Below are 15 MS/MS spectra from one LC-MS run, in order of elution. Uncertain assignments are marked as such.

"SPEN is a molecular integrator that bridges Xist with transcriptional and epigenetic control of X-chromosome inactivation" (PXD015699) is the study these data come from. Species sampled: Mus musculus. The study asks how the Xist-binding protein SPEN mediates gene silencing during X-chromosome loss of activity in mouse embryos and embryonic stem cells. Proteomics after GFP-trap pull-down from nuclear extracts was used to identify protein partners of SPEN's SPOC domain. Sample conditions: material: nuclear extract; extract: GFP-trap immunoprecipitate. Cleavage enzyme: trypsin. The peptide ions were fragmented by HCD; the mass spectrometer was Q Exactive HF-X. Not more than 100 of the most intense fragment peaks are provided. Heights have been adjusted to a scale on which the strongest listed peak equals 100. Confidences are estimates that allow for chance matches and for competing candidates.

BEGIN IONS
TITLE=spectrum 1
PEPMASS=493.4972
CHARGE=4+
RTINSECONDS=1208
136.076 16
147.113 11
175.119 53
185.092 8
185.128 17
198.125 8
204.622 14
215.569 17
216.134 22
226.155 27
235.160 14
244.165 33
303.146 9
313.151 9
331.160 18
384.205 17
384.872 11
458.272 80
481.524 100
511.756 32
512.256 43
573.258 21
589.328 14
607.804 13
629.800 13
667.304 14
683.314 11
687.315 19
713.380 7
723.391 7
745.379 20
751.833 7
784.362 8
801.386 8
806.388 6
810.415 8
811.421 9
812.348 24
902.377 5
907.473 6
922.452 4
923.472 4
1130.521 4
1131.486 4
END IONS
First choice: DKKEEREDDIDEPKPK - 90%
Formula: C82H135N23O33
Error: +0.2 ppm
Organism: Mus musculus
Precursor neutral mass: 1969.960 Da
Peak annotations:
147.113  y1
216.134  a2
226.155  y2-H2O
235.160  y4(2+)
244.165  y2
573.258  b9(2+)
629.800  b10(2+)
687.315  b11(2+)
713.380  y6
751.833  b12(2+)

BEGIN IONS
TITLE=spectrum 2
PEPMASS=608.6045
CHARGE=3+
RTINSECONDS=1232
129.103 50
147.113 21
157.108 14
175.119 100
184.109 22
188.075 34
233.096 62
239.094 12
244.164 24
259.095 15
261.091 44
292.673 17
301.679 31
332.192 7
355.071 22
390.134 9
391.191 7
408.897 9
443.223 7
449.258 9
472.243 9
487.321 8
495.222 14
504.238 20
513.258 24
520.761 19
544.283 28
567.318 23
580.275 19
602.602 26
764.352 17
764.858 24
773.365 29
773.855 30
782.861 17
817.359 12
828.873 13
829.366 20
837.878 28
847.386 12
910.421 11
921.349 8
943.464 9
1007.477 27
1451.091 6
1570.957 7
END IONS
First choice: MEEEQHHWDDRRR - 99%
Formula: C74H110N28O25S
Error: -0.1 ppm
Organism: Mus musculus
Precursor neutral mass: 1822.792 Da
Peak annotations:
157.108  y1-H2O
175.119  y1
233.096  a2
244.164  y3(2+)
259.095  internal-EE
261.091  b2
292.673  y4-H2O(2+)
301.679  y4(2+)
390.134  b3
443.223  y6-H2O(2+)
487.321  y3
520.761  y7(2+)
602.602  parent-H2O(3+)
773.365  y11-H2O(2+)
773.855  y11-NH3(2+)
837.878  y12-H2O(2+)
921.349  b7

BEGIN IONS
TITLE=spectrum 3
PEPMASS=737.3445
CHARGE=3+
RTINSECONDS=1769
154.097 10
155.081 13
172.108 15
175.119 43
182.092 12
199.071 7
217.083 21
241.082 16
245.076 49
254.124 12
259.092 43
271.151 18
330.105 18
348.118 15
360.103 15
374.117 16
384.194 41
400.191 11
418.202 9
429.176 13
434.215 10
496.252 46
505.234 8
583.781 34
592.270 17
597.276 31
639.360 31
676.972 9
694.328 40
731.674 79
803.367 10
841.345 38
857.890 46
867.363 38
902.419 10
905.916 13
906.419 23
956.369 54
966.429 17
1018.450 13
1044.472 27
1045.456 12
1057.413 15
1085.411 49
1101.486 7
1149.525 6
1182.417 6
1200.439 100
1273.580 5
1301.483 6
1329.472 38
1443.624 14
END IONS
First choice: EGGRGGISSGGEGVQDRDSSFR - 90%
Formula: C87H140N32O36
Error: +0.4 ppm
Organism: Mus musculus
Precursor neutral mass: 2209.012 Da
Peak annotations:
175.119  y1
271.151  internal-GGR
384.194  y6(2+)
400.191  b4
496.252  y4
583.781  y10(2+)
592.270  b14-NH3(2+)
694.328  y21(3+)
731.674  parent-NH3(3+)
857.890  b18(2+)
905.916  y18(2+)
906.419  y18(2+) isotope
1018.450  b21(2+)
1044.472  b12
1101.486  b13
1149.525  y10-NH3
1443.624  b16

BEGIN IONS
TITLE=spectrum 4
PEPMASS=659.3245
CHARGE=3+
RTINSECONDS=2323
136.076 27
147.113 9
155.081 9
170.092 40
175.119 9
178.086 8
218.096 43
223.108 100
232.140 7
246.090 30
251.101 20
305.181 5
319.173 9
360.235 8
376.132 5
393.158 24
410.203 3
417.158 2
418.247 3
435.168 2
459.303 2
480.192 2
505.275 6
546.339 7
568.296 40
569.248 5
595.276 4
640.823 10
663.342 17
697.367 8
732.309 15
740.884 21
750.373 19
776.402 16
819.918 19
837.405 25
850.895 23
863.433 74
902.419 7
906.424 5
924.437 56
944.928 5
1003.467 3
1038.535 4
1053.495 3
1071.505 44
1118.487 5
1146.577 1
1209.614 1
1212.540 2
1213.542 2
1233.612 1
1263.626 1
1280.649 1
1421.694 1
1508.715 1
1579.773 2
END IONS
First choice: SYSSASLASARDVTSSTSAK - 90%
Formula: C80H134N24O34
Error: +1.1 ppm
Organism: Mus musculus
Precursor neutral mass: 1974.952 Da
Peak annotations:
136.076  imm Y
147.113  y1
223.108  a2
251.101  b2
305.181  y3
640.823  y13(2+)
697.367  y14(2+)
740.884  y15(2+)
776.402  y16(2+)
819.918  y17(2+)
863.433  y18(2+)
906.424  b19-H2O(2+)
1209.614  y12
1263.626  y13-NH3
1280.649  y13
Apparently also in the isolation window: NMFSSSGTSVSGR, charge 2, m/z 658.80; its peaks: y1 175.119, y2 232.140, b2 246.090, y3 319.173, b3 393.158, b4 480.192, y5 505.275, y7 663.342, y8 750.373, y9 837.405, y10 924.437, y11 1071.505

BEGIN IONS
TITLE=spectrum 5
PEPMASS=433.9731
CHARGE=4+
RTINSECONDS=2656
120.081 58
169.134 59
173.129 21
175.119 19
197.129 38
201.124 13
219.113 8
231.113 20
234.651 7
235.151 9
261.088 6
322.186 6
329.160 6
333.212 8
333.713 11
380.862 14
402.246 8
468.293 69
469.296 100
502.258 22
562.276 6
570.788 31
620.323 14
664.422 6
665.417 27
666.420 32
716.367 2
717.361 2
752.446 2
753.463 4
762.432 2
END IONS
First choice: QFAFVHMRENAGAVR - 90%
Formula: C76H117N25O20S
Error: +0.3 ppm
Precursor neutral mass: 1731.863 Da
Peak annotations:
120.081  imm F
175.119  y1
329.160  b3-H2O
380.862  y10(3+)
402.246  y4
502.258  y9(2+)
562.276  y10-NH3(2+)
570.788  y10(2+)
620.323  y11(2+)
716.367  y7

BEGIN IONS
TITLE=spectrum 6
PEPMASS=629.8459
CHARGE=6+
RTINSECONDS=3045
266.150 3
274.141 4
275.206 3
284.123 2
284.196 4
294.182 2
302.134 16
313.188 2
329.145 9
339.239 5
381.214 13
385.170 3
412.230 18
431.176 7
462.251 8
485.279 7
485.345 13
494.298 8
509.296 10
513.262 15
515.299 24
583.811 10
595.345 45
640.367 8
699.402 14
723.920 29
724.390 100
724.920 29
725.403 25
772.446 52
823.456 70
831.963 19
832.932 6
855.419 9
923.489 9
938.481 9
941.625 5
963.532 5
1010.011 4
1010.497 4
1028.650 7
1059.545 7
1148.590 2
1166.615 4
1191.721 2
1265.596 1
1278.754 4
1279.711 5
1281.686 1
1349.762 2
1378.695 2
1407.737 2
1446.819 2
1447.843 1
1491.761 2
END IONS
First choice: VLAQEAPDPREKENTPTILQPPASYSGTVAKPLKK - 90%
Formula: C168H277N45O53
Error: -1.2 ppm
Organism: Mus musculus
Precursor neutral mass: 3773.032 Da
Peak annotations:
266.150  internal-PPA
275.206  y2
284.123  internal-APD
284.196  b3
313.188  internal-LAQ
329.145  internal-AQE
339.239  internal-KPL
485.345  y4
515.299  y15(3+)
699.402  y20(3+)
723.920  y14(2+)
772.446  y15(2+)
941.625  y9
1028.650  y10
1059.545  b10-H2O
1191.721  y11
1278.754  y12
1349.762  y13
1446.819  y14

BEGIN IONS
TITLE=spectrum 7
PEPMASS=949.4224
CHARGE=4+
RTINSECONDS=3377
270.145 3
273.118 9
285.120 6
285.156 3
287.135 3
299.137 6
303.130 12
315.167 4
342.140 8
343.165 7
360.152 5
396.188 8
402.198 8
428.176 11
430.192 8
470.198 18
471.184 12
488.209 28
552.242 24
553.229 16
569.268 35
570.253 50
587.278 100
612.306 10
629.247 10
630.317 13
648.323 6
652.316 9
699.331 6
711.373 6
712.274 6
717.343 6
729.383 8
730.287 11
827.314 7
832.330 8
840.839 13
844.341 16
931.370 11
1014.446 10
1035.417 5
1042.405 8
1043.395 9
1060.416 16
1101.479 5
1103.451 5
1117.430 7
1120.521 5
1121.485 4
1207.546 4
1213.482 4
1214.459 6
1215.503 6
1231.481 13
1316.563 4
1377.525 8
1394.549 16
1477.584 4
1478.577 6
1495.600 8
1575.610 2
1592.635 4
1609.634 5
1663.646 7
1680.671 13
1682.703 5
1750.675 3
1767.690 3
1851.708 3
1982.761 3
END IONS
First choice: ANSSQVPSNESNTNSEGNYTNASTNSTSVTSSTATVVS - 60%
Precursor neutral mass: 3793.660 Da
Peak annotations:
273.118  b3
285.120  internal-SSQ-H2O
287.135  internal-TNA
303.130  internal-SSQ
315.167  internal-SQV
342.140  b4-H2O
360.152  b4
402.198  internal-SSQV
428.176  internal-PSNE
470.198  b5-H2O
471.184  b5-NH3
488.209  b5
569.268  b6-H2O
570.253  b6-NH3
587.278  b6
629.247  internal-PSNESN
1014.446  b10
1101.479  b11
1316.563  b13

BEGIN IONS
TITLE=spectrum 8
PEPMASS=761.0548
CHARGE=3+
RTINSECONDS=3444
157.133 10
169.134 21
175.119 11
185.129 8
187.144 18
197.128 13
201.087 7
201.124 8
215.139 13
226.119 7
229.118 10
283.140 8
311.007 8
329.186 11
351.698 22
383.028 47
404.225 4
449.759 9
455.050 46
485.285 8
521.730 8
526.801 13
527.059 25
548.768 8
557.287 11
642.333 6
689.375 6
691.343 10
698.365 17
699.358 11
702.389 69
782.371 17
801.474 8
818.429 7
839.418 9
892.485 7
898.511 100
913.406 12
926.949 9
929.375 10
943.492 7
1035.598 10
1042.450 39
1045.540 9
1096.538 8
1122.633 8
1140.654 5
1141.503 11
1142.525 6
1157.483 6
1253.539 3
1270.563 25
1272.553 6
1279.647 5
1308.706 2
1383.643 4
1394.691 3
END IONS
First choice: IPAQENEMEVELPVPTNSRK - 90%
Formula: C97H161N27O34S
Error: +0.3 ppm
Organism: Mus musculus
Precursor neutral mass: 2280.143 Da
Peak annotations:
351.698  y6(2+)
449.759  y8(2+)
702.389  y6
782.371  b7
898.511  y8
913.406  b8
1042.450  b9
1122.633  y10-H2O
1253.539  b11-NH3
1270.563  b11
1383.643  b12

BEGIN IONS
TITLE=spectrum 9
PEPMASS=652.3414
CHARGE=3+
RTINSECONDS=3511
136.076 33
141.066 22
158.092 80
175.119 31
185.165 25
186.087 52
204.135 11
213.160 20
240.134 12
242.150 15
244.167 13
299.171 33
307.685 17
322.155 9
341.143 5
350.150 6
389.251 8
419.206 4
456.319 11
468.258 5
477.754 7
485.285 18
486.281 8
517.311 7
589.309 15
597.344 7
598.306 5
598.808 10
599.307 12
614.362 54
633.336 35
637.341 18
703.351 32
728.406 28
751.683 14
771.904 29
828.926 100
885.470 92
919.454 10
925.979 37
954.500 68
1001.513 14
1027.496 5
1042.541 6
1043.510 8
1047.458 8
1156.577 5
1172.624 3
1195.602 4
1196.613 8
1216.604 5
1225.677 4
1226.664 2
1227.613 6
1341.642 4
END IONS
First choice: NALNGIRFDPENPQTLR - 99%
Formula: C84H135N27O27
Error: +0.2 ppm
Organism: Mus musculus
Precursor neutral mass: 1954.002 Da
Peak annotations:
158.092  a2
175.119  y1
186.087  b2
299.171  b3
307.685  y5(2+)
341.143  internal-PEN
389.251  y3
419.206  internal-RFD
477.754  y8(2+)
517.311  y4
614.362  y5
728.406  y6
771.904  y13(2+)
828.926  y14(2+)
885.470  y15(2+)
954.500  y8
1001.513  b9
1216.604  y10
1227.613  b11

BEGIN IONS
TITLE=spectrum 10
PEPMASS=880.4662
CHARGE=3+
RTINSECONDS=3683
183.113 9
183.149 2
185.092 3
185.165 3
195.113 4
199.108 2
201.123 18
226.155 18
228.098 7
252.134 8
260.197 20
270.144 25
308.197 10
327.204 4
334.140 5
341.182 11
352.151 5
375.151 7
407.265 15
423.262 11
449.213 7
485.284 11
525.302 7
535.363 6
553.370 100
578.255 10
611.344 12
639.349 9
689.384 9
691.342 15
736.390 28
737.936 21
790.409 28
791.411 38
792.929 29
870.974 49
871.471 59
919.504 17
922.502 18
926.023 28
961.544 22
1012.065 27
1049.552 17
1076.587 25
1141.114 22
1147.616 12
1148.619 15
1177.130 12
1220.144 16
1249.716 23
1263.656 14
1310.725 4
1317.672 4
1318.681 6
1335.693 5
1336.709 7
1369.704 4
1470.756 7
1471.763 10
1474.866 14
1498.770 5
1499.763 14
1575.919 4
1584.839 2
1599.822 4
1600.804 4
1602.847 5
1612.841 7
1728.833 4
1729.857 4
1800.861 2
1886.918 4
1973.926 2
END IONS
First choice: LSSAEETAFQTPKPSQTPSVPPLVK - 90%
Formula: C118H191N29O39
Error: -3.3 ppm
Organism: Mus musculus
Precursor neutral mass: 2638.377 Da
Peak annotations:
183.113  b2-H2O
201.123  b2
270.144  b3-H2O
308.197  internal-PPL
327.204  internal-TPK
341.182  b4-H2O
375.151  internal-SSAE
407.265  internal-VPPL
553.370  y5
639.349  internal-PKPSQT
737.936  y14(2+)
926.023  y17(2+)
961.544  y18(2+)
1012.065  y19(2+)
1076.587  y20(2+)
1141.114  y21(2+)
1220.144  y23(2+)
1249.716  y12
1263.656  y24(2+)
1474.866  y14
1575.919  y15
Apparently also in the isolation window: RYEEIVKEVSTYIK, charge 2, m/z 878.98; its peaks: y2 260.197, y3 423.262, b3 449.213, b4 578.255, y5 611.344, b5 691.342, b6 790.409

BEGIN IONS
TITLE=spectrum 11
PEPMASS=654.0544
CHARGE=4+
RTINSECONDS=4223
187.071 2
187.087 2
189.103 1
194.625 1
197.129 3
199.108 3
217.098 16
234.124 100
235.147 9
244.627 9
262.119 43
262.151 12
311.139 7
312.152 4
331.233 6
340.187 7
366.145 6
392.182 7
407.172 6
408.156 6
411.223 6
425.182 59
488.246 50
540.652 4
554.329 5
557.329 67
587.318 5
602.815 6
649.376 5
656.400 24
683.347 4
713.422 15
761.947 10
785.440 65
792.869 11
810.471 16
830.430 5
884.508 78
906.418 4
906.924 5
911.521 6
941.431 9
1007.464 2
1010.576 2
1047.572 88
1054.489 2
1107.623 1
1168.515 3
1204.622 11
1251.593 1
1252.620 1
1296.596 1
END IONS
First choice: YFIHYSGWNKNWDEWVPESR - 90%
Formula: C124H161N31O33
Error: +0.5 ppm
Precursor neutral mass: 2612.188 Da
Peak annotations:
244.627  y4(2+)
262.151  y2
311.139  b2
488.246  y4
587.318  y5
1054.489  b8
1168.515  b9
1296.596  b10
Apparently also in the isolation window: NFYVEVPELAK, charge 2, m/z 654.85; its peaks: b2 262.119, y3 331.233, b3 425.182, y5 557.329, y6 656.400, y7 785.440, y8 884.508, y9 1047.572

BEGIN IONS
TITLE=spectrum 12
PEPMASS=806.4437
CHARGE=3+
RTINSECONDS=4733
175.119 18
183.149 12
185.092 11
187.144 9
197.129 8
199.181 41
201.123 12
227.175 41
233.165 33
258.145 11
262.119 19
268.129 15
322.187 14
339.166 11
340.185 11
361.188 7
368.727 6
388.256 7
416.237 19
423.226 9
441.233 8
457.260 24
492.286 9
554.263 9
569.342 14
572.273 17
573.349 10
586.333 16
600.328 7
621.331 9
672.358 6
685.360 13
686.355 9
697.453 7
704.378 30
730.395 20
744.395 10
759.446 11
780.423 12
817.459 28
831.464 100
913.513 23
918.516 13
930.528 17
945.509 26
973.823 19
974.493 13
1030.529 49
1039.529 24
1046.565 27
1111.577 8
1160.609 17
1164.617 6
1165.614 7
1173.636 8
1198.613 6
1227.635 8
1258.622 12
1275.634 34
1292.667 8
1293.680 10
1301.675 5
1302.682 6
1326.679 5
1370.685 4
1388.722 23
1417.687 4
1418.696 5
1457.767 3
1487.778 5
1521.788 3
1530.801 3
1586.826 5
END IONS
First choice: FLKEQIKLDEGWVPLETMIK - 90%
Formula: C113H181N25O31S
Error: +0.7 ppm
Organism: Mus musculus
Precursor neutral mass: 2416.309 Da
Peak annotations:
233.165  a2
340.185  internal-PLE
416.237  y7(2+)
441.233  internal-PLET
457.260  y8-NH3(2+)
492.286  y4
572.273  internal-PLETM
621.331  y5
685.360  internal-PLETMI
744.395  b12(2+)
759.446  b6
831.464  y7
913.513  y8-NH3
930.528  y8
1173.636  y10
1302.682  y11
1417.687  y12
1418.696  y12 isotope
1487.778  b12
1530.801  y13
1586.826  b13

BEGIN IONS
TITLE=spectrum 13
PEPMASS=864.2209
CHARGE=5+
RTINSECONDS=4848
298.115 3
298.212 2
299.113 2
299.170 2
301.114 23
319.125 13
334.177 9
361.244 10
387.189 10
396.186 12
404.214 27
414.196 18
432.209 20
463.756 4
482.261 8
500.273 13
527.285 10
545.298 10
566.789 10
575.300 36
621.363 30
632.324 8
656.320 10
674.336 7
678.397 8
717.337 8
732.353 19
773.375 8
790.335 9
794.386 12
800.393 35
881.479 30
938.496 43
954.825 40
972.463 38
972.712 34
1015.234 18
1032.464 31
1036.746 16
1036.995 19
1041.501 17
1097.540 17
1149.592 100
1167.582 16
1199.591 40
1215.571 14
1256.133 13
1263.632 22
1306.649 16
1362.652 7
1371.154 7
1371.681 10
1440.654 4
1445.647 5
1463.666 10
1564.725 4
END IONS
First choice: SSSGLLEWDSKSDALETLGFLNHYQM[Oxidation]KNPNGPYPYTLK - 90%
Formula: C194H290N48O62S
Error: -1.3 ppm
Organism: Mus musculus
Precursor neutral mass: 4316.068 Da
Peak annotations:
301.114  b4-H2O
319.125  b4
361.244  y3
387.189  internal-SDAL
404.214  a5
414.196  b5-H2O
432.209  b5
527.285  b6-H2O
545.298  b6
566.789  y10-NH3(2+)
575.300  y10(2+)
621.363  y5
632.324  y11(2+)
656.320  y16(3+)
674.336  b7
881.479  y7
938.496  y8
1097.540  y18(2+)
1149.592  y10
1167.582  y20-CH4SO(2+)
1199.591  y20(2+)
1256.133  y21(2+)
1263.632  y11
1306.649  y22(2+)
1362.652  y23-NH3(2+)
1445.647  b14-H2O
1463.666  b14

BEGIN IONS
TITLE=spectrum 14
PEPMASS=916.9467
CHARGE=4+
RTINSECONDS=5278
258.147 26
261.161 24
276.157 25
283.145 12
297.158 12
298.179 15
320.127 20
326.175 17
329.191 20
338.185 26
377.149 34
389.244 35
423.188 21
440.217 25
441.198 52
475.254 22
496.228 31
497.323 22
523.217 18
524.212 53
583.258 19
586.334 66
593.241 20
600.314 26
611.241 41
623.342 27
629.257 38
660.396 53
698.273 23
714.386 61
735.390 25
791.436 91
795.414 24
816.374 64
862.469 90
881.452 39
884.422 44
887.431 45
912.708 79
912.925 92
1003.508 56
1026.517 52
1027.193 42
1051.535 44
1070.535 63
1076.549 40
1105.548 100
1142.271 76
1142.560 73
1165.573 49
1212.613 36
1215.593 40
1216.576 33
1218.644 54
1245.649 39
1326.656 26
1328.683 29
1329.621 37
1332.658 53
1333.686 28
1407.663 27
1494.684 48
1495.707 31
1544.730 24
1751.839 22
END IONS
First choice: QLTDMGFPREPAEEALKSNSMNLDQAMSALLEK - 90%
Formula: C155H254N42O54S3
Error: -0.2 ppm
Organism: Mus musculus
Precursor neutral mass: 3663.758 Da
Peak annotations:
258.147  y2-H2O
276.157  y2
326.175  b3-NH3
389.244  y3
440.217  b4-H2O
441.198  b4-NH3
629.257  b6-NH3
660.396  y6
791.436  y7
816.374  b22(3+)
862.469  y8
884.422  b16-H2O(2+)
912.708  parent-NH3(4+)
1105.548  y10
1218.644  y11
1329.621  b24-NH3(2+)
1332.658  y12
1494.684  b27-NH3(2+)
1751.839  y16

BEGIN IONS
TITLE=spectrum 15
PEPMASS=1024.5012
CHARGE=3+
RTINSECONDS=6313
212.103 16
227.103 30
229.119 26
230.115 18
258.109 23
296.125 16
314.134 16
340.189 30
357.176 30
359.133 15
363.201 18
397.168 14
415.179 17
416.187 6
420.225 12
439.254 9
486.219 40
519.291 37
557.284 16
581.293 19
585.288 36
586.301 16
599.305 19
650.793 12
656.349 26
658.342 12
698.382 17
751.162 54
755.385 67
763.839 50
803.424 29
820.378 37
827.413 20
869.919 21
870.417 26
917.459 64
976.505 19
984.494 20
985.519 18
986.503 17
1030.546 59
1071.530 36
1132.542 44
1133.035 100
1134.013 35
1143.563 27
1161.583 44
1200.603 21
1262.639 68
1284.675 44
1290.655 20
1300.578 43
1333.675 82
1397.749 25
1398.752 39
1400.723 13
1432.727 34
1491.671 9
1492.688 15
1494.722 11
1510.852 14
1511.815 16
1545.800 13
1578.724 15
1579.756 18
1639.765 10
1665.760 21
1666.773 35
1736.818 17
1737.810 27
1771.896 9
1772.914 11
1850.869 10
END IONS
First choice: DWGWKHDFDLPELVATMLNFHGVSTR - 99%
Formula: C141H203N37O39S
Error: +1.9 ppm
Organism: Mus musculus
Precursor neutral mass: 3070.482 Da
Peak annotations:
340.189  internal-LPE
359.133  b3
363.201  y3
397.168  b6-NH3(2+)
439.254  internal-PELV
519.291  y5
581.293  y10(2+)
650.793  b10(2+)
656.349  y6
658.342  y12-H2O(2+)
763.839  b12(2+)
803.424  y7
820.378  b13(2+)
869.919  b14(2+)
870.417  b14(2+) isotope
917.459  y8
1030.546  y9
1143.563  y10-H2O
1161.583  y10
1262.639  y11
1300.578  b10
1333.675  y12
1432.727  y13
1545.800  y14
1639.765  b13
1771.896  y16
1772.914  y16 isotope